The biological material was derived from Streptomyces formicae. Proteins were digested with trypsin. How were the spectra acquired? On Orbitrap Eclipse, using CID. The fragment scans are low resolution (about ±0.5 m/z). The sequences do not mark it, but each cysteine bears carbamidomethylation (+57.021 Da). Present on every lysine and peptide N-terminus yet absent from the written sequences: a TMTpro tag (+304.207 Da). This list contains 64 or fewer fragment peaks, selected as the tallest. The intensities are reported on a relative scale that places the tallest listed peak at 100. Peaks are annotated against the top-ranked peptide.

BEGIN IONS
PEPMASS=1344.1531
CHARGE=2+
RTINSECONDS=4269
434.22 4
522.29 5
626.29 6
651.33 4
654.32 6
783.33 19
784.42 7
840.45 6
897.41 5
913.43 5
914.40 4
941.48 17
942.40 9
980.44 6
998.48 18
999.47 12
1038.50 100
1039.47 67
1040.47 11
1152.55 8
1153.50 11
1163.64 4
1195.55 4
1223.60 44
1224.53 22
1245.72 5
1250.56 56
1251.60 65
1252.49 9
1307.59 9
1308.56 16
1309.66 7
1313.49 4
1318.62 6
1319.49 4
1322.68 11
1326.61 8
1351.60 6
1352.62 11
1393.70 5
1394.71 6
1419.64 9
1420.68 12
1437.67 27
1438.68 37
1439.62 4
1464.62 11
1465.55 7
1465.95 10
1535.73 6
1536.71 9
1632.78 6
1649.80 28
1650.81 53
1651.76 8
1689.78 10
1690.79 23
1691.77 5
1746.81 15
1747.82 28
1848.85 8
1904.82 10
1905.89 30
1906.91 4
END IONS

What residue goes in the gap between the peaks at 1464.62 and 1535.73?
A residue mass of 71.04, that of alanine (A), matches the observed gap of 71.11.

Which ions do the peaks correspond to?
y(4): 522.29
y(5) +E: 651.33
y(9): 1038.50
y(10) +D: 1153.50
y(11) +P: 1250.56
y(12) +T: 1351.60
y(13) +I: 1464.62
y(14) +A: 1535.73
y(16) +PG: 1689.78
y(17) +G: 1746.81
y(19) +GT: 1904.82
b(1) +E: 434.22
b(3) +GY: 654.32
b(4) +E: 783.33
b(5) +G: 840.45
b(6) +T: 941.48
b(7) +G: 998.48
b(9) +PG: 1152.55
b(10) +A: 1223.60
b(12) +IT: 1437.67
b(14) +PD: 1649.80
b(7)-18: 980.44
b(11)-18: 1318.62
b(12)-18: 1419.64
b(12)-17: 1420.68
b(14)-17: 1632.78
b(16)-18: 1848.85
a(3): 626.29
a(6): 913.43
a(10): 1195.55
b(4) iso1: 784.42
b(6) iso1: 942.40
b(7) iso1: 999.47
y(9) iso1: 1039.47
b(10) iso1: 1224.53
b(11)-18 iso1: 1319.49
y(13) iso1: 1465.55

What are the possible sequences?
EGYEGTGPGAITPDGCAVELYAR [99%]